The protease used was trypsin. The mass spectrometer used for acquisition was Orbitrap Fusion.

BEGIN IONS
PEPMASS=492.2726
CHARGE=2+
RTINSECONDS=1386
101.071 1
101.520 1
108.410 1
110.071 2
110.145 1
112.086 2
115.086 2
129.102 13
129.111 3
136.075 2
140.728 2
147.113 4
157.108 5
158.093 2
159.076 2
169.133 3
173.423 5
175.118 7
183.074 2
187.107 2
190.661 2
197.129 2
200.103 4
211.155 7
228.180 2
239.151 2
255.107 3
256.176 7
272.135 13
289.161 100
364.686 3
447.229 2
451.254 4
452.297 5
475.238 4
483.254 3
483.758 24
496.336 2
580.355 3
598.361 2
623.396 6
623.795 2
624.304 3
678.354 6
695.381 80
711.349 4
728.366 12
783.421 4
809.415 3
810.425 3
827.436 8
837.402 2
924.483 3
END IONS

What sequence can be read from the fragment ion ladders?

The precursor ion at m/z 492.2726 carries charge 2+, so its neutral mass is 982.531 Da.

y-ion series, C-terminus onward, starting at 19.018 (water plus a proton):
y1 175.118: +156.100 = R
y2 289.161: +114.043 = N
y? 728.366: +439.205 = a gap, left open
y? 827.436: +99.070 = V
What remains between the final y ion and the whole peptide (MH+)? 156.10 = R

b-ion series, N-terminus onward, starting at 1.007 (a proton):
b2 256.176: +255.169 = a gap that fits R + V (order open)
b4 452.297: +196.121 = a gap that fits P + V (order open)
b5 580.355: +128.058 = Q
b6 695.381: +115.026 = D
(MH+ - H2O) less the final b ion: 270.15 = a gap that fits N + R (order open)

Combined: RV[196.121 Da]QDNR. These steps give only the mass of each gap.

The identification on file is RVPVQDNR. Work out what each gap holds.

Gap 196.121 -> PV (196.121)
Whole peptide: calculated 982.531 Da, measured 982.531.

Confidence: confident, 99%
Matched peaks:
ion	m/z
Imm-Q	101.07
Imm-R-NH3	112.09
a(1)	129.11
y(1)-H2O	157.11
y(1)-NH3	158.09
int(VP-CO)	169.13
y(1)	175.12
int(VP)	197.13
a(2)	228.18
b(2)-NH3	239.15
b(2)	256.18
y(2)-NH3	272.14
y(2)	289.16
y(6)++	364.69
b(4)	452.30
prec-NH3++	483.76
b(5)	580.36
b(6)-NH3	678.35
b(6)	695.38
y(6)	728.37
y(7)	827.44